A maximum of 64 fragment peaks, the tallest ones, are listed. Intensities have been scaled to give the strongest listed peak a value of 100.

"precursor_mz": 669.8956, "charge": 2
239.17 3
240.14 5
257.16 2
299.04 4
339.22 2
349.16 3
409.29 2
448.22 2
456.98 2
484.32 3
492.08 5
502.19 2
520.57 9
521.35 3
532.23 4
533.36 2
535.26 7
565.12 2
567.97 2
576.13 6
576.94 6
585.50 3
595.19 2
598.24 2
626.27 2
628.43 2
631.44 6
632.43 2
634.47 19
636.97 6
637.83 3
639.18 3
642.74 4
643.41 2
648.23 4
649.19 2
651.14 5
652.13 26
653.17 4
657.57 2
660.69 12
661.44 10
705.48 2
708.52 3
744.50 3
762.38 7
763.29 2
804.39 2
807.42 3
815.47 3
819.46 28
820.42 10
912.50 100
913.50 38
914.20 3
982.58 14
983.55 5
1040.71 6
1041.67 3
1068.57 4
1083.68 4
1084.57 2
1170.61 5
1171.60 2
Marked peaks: 409.29 = b4-H2O, 532.23 = y5, 533.36 = y5+i, 631.44 = y6, 632.43 = y6+i, 660.69 = p-H2O(2+), 708.52 = b7, 744.50 = y7, 807.42 = b8, 815.47 = y8, 912.50 = y9, 913.50 = y9+i, 1040.71 = y10, 1041.67 = y10+i
Putative IDs:
1) GLQKPAIVSNVGR (very high)
Modifications: none
Molecular formula: C58H103N19O17
Theoretical neutral mass: 1337.7779 Da
Residues whose order the peaks leave open: G1-Q3, S9-R13

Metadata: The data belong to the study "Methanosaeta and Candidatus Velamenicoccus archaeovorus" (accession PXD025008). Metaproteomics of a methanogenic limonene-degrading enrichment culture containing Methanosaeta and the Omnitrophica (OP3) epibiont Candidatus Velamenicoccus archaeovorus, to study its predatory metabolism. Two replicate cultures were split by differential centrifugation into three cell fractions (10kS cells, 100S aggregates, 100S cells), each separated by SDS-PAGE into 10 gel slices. Sample details: run type: fraction series; organism: Methanosaeta and Candidatus Velamenicoccus archaeovorus (enrichment culture); material: cells; medium: methanogenic medium with limonene as carbon source; extract: 10 000 S pellet (10kS cells); fraction: gel slice 01. Protease for the digest: trypsin. The peptide ions were fragmented by CID; the mass spectrometer was LTQ Orbitrap Velos. Expect fragment mass errors of up to 0.5 m/z.